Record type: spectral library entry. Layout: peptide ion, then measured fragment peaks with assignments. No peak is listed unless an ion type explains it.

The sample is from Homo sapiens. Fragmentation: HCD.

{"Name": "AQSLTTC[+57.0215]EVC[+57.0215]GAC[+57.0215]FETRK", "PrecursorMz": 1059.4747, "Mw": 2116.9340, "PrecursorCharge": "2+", "ions": [[200.103, 345, "b2"], [269.124, 352, "b3-H2O"], [287.135, 386, "b3"], [382.208, 78, "b4-H2O"], [404.261, 406, "y3"], [533.304, 112, "y4"], [584.303, 112, "b6-H2O"], [680.375, 104, "y5"], [840.399, 335, "y6"], [959.926, 294, "y16++"], [960.431, 398, "y16++ 13C"], [968.469, 560, "y8"], [1050.478, 329, "prec-H2O++"], [1050.987, 745, "prec-H2O++ 13C"], [1128.491, 1000, "y9"], [1227.563, 586, "y10"], [1356.609, 473, "y11"], [1516.633, 688, "y12"], [1517.632, 771, "y12 13C"], [1617.679, 874, "y13"], [1718.729, 570, "y14"]]}
P(correct): 99%

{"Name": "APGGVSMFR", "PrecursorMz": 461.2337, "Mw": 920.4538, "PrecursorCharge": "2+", "ions": [[127.087, 31, "internal-PG-CO"], [141.102, 168, "a2"], [155.082, 94, "internal-PG"], [169.097, 73, "b2"], [175.119, 78, "y1"], [212.103, 95, "internal-PGG"], [283.141, 28, "b4"], [305.161, 59, "y2-NH3"], [311.171, 65, "internal-PGGV"], [322.188, 28, "y2"], [425.716, 315, "y8++"], [453.228, 48, "y3"], [540.261, 359, "y4"], [639.329, 69, "y5"], [696.350, 247, "y6"], [736.349, 42, "y7-NH3"], [753.372, 1000, "y7"], [850.424, 58, "y8"]]}
P(correct): 99%

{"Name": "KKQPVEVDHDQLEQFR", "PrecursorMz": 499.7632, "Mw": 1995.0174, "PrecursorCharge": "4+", "ions": [[110.072, 236, "imm(H)"], [129.103, 338, "b2++"], [175.119, 298, "y1"], [253.094, 247, "internal-DH"], [282.679, 177, "b5-NH3++"], [291.193, 193, "b5++"], [322.188, 402, "y2"], [368.230, 309, "b3-NH3"], [385.258, 197, "b3"], [433.221, 213, "y3-NH3"], [450.246, 972, "y3"], [536.764, 435, "y8++"], [561.278, 199, "y4-H2O"], [579.291, 992, "y4"], [588.804, 251, "b10++"], [594.276, 393, "y9++"], [643.812, 463, "y10++"], [644.317, 670, "b11-NH3++"], [652.834, 217, "b11++"], [653.336, 246, "b11++ 13C"], [692.374, 631, "y5"], [699.327, 795, "y11-H2O++"], [699.827, 910, "y11-H2O++ 13C"], [708.332, 1000, "y11++"], [803.410, 180, "y6-NH3"], [820.437, 345, "y6"], [935.458, 478, "y7"]]}
P(correct): 99%

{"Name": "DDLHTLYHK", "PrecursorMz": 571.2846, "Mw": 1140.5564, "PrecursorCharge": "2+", "ions": [[110.072, 1000, "imm(H)"], [129.102, 340, "y1-H2O"], [130.086, 220, "y1-NH3"], [147.113, 226, "y1"], [231.061, 137, "b2"], [239.113, 104, "internal-HT"], [251.150, 272, "internal-LH"], [266.161, 337, "y2-H2O"], [284.172, 207, "y2"], [301.129, 197, "internal-YH"], [352.198, 80, "internal-LHT"], [390.711, 208, "y6-H2O++"], [399.717, 142, "y6++"], [447.239, 183, "y3"], [453.209, 124, "a4"], [456.260, 69, "y7++"], [481.204, 154, "b4"], [515.262, 251, "internal-HTLY"], [560.320, 107, "y4"], [562.281, 92, "prec-H2O++"], [564.242, 162, "b5-H2O"], [582.252, 189, "b5"], [643.356, 174, "y5-H2O"], [661.367, 403, "y5"], [677.326, 293, "b6-H2O"], [695.337, 180, "b6"], [780.413, 130, "y6-H2O"], [798.425, 161, "y6"], [840.389, 140, "b7-H2O"], [858.399, 158, "b7"]]}
P(correct): 99%